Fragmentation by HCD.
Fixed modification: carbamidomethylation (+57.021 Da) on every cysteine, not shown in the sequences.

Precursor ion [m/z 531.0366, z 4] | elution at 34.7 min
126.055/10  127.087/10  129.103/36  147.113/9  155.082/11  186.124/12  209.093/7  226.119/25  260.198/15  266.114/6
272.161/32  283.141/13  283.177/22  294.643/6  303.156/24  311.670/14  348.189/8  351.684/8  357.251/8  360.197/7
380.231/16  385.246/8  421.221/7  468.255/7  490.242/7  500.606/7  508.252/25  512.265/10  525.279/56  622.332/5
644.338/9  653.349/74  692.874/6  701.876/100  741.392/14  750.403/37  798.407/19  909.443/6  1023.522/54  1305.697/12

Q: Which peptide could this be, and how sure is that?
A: NKPQGPPPPGKPQGPPAQGGSK [0.99]

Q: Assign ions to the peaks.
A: int. GP-CO 127.087, y(1)-H2O+ 129.103, y(1)+ 147.113, int. GP 155.082, int. GK 186.124, b(2)-NH3+ 226.119, int. PQG 283.141, int. PGK 283.177, b(6)-NH3++ 303.156, b(6)++ 311.670, y(4)+ 348.189, b(7)-NH3++ 351.684, b(7)++ 360.197, int. PPGK 380.231, b(4)+ 468.255, y(16)+++ 500.606, b(5)-NH3+ 508.252, y(11)++ 512.265, b(5)+ 525.279, b(6)+ 622.332, y(7)+ 644.338, y(14)++ 653.349, y(15)-H2O++ 692.874, y(15)++ 701.876, y(8)+ 741.392, y(16)++ 750.403, y(9)+ 798.407, y(10)-NH3+ 909.443, y(11)+ 1023.522, y(14)+ 1305.697

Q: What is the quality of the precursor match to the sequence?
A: The error is +2.2 ppm, given a calculated m/z of 531.0354.

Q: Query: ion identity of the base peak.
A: m/z 701.876, ion y(15)++, the last 15 residues (PPGKPQGPPAQGGSK), charge 2+.